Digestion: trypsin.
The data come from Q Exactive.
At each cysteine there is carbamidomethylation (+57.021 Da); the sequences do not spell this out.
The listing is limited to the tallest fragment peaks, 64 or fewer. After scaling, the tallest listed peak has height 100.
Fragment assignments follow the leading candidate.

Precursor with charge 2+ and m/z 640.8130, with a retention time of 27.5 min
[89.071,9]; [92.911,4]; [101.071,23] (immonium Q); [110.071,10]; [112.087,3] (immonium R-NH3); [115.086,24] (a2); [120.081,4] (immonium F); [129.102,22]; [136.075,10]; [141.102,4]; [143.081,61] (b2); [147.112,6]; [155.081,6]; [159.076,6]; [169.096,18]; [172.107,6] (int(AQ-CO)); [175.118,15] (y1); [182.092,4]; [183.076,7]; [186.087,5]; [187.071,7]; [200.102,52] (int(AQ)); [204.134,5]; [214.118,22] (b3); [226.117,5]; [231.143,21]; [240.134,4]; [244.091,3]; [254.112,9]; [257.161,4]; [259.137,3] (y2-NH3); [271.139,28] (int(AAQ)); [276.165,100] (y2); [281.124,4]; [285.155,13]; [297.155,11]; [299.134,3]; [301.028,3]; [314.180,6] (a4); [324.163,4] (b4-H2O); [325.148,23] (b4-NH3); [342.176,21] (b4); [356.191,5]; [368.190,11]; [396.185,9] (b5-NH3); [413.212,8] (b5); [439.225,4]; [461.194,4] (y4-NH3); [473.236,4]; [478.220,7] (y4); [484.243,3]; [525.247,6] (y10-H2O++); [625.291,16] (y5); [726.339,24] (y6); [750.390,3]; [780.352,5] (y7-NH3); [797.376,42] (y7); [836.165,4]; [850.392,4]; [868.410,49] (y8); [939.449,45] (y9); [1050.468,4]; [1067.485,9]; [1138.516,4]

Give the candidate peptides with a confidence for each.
{"AAAQAAATFSDTR": "almost certain"}

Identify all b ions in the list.
b2, b3, b4 and b5.

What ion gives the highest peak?
What appears at m/z 276.165 is y2, namely the last 2 residues (TR), charge 1+.